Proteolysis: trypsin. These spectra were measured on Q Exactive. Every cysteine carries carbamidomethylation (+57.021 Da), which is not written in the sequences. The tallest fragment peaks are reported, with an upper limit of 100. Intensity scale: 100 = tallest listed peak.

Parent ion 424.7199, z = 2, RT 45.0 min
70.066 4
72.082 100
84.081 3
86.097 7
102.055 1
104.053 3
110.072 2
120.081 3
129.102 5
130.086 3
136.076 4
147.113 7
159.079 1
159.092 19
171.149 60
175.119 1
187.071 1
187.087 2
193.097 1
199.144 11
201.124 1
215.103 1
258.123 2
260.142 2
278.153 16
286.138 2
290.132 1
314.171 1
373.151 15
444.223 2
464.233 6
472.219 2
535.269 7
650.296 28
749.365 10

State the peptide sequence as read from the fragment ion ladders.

The precursor sits at m/z 424.7199 with charge 2+, so the neutral mass is 847.425 Da.

y series | from C-terminus | start H2O + H+ (19.018):
y1 147.113: +128.095 = K
y2 278.153: +131.040 = M
y3 464.233: +186.080 = W
y4 535.269: +71.036 = A
y5 650.296: +115.027 = D
y6 749.365: +99.069 = V
From the last y ion to the intact peptide (MH+): 99.07 = V

b ladder, starting at 1.007 for a proton, read from the N-terminus:
b2 199.144: +198.137 = a mass that would fit V + V
b3 314.171: +115.027 = D

Assigned peptide VVDAWMK, theoretical mass 847.426 Da.

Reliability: confident
Marked peaks: 72.08: immonium V, 171.15: a2, 650.30: y5, 159.09: immonium W, 278.15: y2, 373.15: int DAW, 199.14: b2, 749.37: y6, 535.27: y4, 147.11: y1, 464.23: y3, 129.10: y1-H2O, 104.05: immonium M, 84.08: immonium K-NH3, 130.09: y1-NH3, 286.14: int VDA, 260.14: y2-H2O, 258.12: int AW, 472.22: int VDAW, 314.17: b3, 187.07: int DA, 215.10: int VD